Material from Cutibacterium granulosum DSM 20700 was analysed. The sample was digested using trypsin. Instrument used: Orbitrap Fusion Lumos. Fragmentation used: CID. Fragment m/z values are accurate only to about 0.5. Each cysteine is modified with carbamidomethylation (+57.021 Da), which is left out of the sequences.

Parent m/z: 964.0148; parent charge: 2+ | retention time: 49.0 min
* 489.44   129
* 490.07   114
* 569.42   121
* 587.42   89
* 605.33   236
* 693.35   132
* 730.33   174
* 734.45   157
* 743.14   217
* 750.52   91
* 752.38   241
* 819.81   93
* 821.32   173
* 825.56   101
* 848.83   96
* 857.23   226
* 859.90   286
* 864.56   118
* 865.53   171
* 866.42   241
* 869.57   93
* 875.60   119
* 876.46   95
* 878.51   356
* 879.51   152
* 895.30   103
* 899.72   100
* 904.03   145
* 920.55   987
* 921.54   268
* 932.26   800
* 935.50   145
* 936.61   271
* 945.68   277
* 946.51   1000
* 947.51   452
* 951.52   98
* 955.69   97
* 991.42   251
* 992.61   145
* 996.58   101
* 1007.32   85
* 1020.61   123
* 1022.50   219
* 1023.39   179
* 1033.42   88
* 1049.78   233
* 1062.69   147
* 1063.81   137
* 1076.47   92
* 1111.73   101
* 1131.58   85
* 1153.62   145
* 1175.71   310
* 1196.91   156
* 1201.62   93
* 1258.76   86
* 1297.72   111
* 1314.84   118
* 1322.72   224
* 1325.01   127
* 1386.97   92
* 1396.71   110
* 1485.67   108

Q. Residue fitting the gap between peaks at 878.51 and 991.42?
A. For a gap of 112.91, the match is leucine or isoleucine (L/I), with residue mass 113.08.

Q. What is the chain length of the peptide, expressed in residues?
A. Length: 20 residues.

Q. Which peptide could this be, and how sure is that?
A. TIGPVHFIAIGGAGM[+15.9949]SGVAR
Confidence: almost certain

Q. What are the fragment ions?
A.
489.44  y5
693.35  y7
821.32  y9
878.51  y10
991.42  y11
1062.69  y12
1175.71  y13
1322.72  y14
857.23  y18^2+
605.33  b6
752.38  b7
865.53  b8
936.61  b9
1049.78  b10
587.42  b6-H2O
734.45  b7-H2O
879.51  y10 13C
992.61  y11 13C

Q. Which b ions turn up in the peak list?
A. b6, b7, b8, b9 and b10.